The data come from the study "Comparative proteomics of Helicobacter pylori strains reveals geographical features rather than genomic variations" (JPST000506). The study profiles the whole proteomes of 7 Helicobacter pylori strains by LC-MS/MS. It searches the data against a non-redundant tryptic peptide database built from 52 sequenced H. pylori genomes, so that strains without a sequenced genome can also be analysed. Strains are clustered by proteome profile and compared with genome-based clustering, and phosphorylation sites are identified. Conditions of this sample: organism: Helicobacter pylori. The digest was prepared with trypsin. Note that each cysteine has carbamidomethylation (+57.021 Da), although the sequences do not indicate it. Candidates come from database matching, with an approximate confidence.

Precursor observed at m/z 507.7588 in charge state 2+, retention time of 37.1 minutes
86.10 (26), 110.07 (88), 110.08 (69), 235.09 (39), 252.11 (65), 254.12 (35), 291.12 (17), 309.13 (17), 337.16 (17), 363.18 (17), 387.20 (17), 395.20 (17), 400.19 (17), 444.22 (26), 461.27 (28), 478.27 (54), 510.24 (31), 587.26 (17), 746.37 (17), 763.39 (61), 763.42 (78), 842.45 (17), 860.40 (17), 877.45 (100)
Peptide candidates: {"HNGVEFGVR": 0.99}
PTMs: none; Molecular formula: C44H67N15O13; Theoretical neutral mass: 1013.5043 Da; Precursor error: -1.2 ppm; Intensity explained: 47%; Residues whose order the peaks leave open: V4-E5, F6-R9
Peak labels:
86.10 26 unassigned
110.07 88 imm H
110.08 69 unassigned
235.09 39 unassigned
252.11 65 b2
254.12 35 unassigned
291.12 17 b3-H2O
309.13 17 b3
337.16 17 unassigned
363.18 17 unassigned
387.20 17 unassigned
395.20 17 unassigned
400.19 17 unassigned
444.22 26 unassigned
461.27 28 unassigned
478.27 54 y4
510.24 31 unassigned
587.26 17 unassigned
746.37 17 unassigned
763.39 61 unassigned
763.42 78 y7
842.45 17 unassigned
860.40 17 unassigned
877.45 100 y8